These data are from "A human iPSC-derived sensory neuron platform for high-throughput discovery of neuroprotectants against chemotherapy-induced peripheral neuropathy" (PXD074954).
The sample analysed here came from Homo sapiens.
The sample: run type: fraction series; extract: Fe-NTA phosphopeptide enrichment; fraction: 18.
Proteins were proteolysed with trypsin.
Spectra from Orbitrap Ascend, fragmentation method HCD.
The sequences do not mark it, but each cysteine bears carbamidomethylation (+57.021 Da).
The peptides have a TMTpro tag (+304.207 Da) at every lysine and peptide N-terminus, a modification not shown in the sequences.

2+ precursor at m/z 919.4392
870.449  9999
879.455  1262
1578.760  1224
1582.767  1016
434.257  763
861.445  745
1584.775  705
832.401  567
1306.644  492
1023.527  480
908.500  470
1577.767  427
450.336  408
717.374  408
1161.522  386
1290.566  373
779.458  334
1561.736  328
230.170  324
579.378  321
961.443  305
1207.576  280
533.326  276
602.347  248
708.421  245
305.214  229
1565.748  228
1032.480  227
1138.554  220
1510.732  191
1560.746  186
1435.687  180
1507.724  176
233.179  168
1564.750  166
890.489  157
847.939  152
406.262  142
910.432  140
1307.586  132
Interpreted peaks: 832.401 (y4); 961.443 (y5 +E); 1032.480 (y6 +A); 1161.522 (y7 +E)
Match: EENEAES(ph)DVK 0.98
Mods: phosphorylation on S7
Chemical formula: C61[13C]14H123N14[15N]4O32P
Theoretical neutral mass: 1836.8639 Da
Error: -0.1 ppm
Share of listed intensity explained: 6%
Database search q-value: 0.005
Order not fixed by the main ion series: E1-N3, S7-K10